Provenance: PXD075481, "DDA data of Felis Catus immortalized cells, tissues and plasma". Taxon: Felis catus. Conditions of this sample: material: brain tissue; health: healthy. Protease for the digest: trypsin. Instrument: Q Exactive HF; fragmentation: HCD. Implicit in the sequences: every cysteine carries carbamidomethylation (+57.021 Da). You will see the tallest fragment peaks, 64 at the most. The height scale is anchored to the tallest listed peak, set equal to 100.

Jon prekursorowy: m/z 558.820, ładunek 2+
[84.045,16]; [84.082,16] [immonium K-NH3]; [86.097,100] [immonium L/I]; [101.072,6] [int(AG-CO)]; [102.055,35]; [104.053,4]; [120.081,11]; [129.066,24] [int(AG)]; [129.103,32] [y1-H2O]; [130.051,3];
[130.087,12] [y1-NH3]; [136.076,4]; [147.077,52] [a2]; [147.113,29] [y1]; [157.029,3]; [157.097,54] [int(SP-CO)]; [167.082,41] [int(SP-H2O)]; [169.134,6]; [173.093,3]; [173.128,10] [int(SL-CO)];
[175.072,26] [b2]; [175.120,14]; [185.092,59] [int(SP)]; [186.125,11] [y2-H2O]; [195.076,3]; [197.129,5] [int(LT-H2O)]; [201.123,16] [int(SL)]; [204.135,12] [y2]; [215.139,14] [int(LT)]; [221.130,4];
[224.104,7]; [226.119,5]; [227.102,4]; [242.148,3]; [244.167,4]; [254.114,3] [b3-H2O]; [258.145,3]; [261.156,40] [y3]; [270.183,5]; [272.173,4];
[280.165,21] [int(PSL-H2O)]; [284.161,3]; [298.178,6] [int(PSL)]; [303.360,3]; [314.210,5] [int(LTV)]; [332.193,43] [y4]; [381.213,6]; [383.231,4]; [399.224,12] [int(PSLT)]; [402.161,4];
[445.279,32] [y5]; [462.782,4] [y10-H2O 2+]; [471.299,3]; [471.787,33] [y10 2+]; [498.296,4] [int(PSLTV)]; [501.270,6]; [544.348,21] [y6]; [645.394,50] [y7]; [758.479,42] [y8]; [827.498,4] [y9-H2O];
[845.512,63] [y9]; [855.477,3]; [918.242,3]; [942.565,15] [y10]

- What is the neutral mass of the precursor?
  The value is 1115.625 Da, the product of (m/z − 1.00728) and 2.

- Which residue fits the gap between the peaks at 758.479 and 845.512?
  A gap of 87.033 fits serine (S), residue mass 87.032.

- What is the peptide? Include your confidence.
  SSPSLTVLAGGK
P(correct): 99%
Close rivals: none in contention

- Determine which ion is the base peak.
  mz=86.097; ion=immonium L/I; description=the immonium ion of leucine or isoleucine

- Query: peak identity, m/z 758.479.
  The peak at m/z 758.479 comes from y8, that is, the last 8 residues (LTVLAGGK), charge 1+.